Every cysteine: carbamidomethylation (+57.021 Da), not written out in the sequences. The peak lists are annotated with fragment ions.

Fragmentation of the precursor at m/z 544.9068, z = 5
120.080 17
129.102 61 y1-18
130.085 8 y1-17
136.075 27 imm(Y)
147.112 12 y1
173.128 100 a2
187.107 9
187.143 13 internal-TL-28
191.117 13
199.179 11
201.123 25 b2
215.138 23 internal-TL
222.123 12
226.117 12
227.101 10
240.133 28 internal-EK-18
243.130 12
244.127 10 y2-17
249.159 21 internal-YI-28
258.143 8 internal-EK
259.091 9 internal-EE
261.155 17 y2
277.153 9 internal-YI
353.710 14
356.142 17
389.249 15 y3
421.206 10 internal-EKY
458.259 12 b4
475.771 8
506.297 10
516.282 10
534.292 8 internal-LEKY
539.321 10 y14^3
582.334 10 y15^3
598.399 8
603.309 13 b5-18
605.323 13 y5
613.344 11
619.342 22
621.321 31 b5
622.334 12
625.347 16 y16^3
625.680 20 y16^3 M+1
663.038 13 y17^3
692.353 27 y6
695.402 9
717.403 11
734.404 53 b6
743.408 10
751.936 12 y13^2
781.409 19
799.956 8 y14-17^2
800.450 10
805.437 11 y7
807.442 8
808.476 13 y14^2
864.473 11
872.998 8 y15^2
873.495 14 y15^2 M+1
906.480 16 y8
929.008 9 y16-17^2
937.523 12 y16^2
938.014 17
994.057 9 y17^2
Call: SLEKYIIEELNVRKVTLSTDKNK
Confidence in the match: confident
Formula: C120H206N32O39
Error: -5.3 ppm
Explained intensity: 71%
Bonds covered: 15 of 22
Precursor neutral mass: 2719.498 Da

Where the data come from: The sample under study is from Homo sapiens. Enzyme used for proteolysis: trypsin. Fragmentation = HCD.